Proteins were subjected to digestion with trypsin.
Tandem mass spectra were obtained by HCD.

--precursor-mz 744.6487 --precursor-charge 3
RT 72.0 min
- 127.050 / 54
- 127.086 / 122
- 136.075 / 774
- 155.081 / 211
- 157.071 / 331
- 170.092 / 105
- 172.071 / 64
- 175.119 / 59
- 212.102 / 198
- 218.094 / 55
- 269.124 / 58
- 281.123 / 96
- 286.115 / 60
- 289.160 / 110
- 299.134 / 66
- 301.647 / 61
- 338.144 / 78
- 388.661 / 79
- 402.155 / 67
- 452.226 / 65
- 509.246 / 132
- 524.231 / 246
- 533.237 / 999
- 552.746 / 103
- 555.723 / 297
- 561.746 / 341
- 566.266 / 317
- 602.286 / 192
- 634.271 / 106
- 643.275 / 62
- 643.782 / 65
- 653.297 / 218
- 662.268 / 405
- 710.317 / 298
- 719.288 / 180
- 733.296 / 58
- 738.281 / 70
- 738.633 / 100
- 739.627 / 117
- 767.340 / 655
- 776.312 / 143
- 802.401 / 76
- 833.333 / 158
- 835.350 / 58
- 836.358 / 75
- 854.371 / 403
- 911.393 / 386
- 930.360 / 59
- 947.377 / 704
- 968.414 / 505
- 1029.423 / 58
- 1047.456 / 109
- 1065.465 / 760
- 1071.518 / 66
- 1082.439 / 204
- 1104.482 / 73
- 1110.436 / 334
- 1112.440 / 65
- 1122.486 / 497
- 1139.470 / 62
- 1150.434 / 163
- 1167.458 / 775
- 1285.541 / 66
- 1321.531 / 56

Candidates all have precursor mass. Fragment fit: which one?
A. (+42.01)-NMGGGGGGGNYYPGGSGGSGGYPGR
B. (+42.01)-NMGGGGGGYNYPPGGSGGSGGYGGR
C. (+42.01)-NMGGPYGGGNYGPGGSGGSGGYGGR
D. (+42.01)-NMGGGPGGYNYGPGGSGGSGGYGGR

(+42.01)-NMGGPYGGGNYGPGGSGGSGGYGGR (C). b and y ions matched: 1 for A, 15 for B, 25 for C and 22 for D.

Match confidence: highly likely, 90%
Annotation: [(127.086, "int. GP-CO"), (136.075, "imm Y"), (155.081, "int. GP"), (172.071, "int. GN"), (175.119, "y1"), (212.102, "int. GGP"), (269.124, "int. GPGG"), (286.115, "int. GGGN"), (289.160, "y3"), (299.134, "int. PGGS"), (452.226, "y4"), (509.246, "y5"), (524.231, "y13-H2O²⁺"), (533.237, "y13²⁺"), (552.746, "y14-H2O²⁺"), (561.746, "y14²⁺"), (566.266, "y6"), (634.271, "y15-H2O²⁺"), (643.275, "y15²⁺"), (643.782, "y15²⁺ isotope"), (653.297, "y7"), (662.268, "b6"), (710.317, "y8"), (719.288, "b7"), (738.633, "p-H2O³⁺"), (767.340, "y9"), (776.312, "b8"), (833.333, "b9"), (836.358, "y10-H2O"), (854.371, "y10"), (911.393, "y11"), (947.377, "b10"), (968.414, "y12"), (1029.423, "y24-H2O²⁺"), (1047.456, "y13-H2O"), (1065.465, "y13"), (1104.482, "y14-H2O"), (1110.436, "b11"), (1122.486, "y14"), (1150.434, "b12-NH3"), (1167.458, "b12"), (1285.541, "y15"), (1321.531, "b14")]